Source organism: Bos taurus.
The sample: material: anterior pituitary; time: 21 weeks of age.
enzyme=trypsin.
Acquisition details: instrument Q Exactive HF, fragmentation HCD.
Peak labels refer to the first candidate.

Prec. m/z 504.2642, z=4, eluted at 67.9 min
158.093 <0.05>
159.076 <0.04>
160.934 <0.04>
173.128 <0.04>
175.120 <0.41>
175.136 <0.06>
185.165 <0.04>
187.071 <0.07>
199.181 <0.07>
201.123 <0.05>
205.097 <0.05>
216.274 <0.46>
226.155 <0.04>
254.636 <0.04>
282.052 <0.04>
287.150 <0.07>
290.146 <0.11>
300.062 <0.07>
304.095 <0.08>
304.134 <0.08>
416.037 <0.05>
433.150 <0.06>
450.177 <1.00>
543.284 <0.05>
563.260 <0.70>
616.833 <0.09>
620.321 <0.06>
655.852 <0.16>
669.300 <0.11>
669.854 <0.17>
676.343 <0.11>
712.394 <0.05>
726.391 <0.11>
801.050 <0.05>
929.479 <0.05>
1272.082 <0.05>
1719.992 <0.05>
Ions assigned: y1 at 175.120; y2 at 290.146; y3 at 450.177; y4 at 563.260; y5 at 676.343; y8 at 929.479; y10^2+ at 616.833; b5 at 669.300; b8^2+ at 543.284; b10^2+ at 620.321; b11^2+ at 669.854; b12^2+ at 726.391; y1-NH3 at 158.093; y3-NH3 at 433.150; internal SI-CO at 173.128; internal SI at 201.123
Best match: FDRYSIFRPGVLLC(+57.02)DR
ID confidence: confident
Precursor error: +1.1 ppm | Matched intensity: 65% | Backbone bonds with an ion: 9 of 15 | Organism: Bos taurus | Neutral mass: 2013.028 Da | Order taken from the database: F1-S5, F7-R8, P9-G10